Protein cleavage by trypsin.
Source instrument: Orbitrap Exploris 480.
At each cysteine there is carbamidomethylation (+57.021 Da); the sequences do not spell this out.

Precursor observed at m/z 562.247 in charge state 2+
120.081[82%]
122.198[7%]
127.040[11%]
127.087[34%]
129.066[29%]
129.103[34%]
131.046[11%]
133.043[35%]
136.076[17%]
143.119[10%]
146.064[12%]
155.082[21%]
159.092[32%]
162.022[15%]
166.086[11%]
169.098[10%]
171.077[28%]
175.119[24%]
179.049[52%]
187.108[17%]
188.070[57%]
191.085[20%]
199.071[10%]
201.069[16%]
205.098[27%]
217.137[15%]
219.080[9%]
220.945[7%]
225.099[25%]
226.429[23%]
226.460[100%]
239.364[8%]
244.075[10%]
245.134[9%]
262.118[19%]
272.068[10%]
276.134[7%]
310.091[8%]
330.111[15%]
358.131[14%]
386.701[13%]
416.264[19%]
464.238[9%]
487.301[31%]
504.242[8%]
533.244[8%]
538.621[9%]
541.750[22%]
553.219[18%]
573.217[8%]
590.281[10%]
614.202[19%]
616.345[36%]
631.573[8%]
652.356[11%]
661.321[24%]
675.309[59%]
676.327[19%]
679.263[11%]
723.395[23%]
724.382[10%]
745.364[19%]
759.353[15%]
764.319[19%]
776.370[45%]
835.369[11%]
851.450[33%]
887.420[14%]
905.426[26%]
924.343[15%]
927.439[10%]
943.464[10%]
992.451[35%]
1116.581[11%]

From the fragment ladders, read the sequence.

Taking the precursor at m/z 562.247 with its charge of 2+, we get a neutral mass of 1122.479 Da.

y series, reading in from the C-terminus, initial value water plus a proton (19.018):
y1 175.119: +156.101 = R
y(n) 416.264: +241.145 = a mass that would fit L/I + Q
y(n) 487.301: +71.037 = A
y(n) 616.345: +129.044 = E
y(n) 776.370: +160.025 = C(+57.02)
y(n) 905.426: +129.056 = E
y(n) 992.451: +87.025 = S
Last y ion to MH+: 131.04 = M

That gives MSECEA<241.145>R; these steps do not settle the rest.

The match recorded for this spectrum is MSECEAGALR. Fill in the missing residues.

241.145 Da is GAL, whose residues add up to 241.143.
Calculated mass 1122.480 Da; observed 1122.479 Da.

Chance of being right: 99%
Assigned peaks:
776.370	y_7
616.345	y_6
133.043	C(cam) immonium
992.451	y_9
487.301	y_5
905.426	y_8
175.119	y_1
191.085	a_2
416.264	y_4
201.069	b_2-H2O
330.111	b_3-H2O
759.353	y_7-NH3
887.420	y_8-H2O
219.080	b_2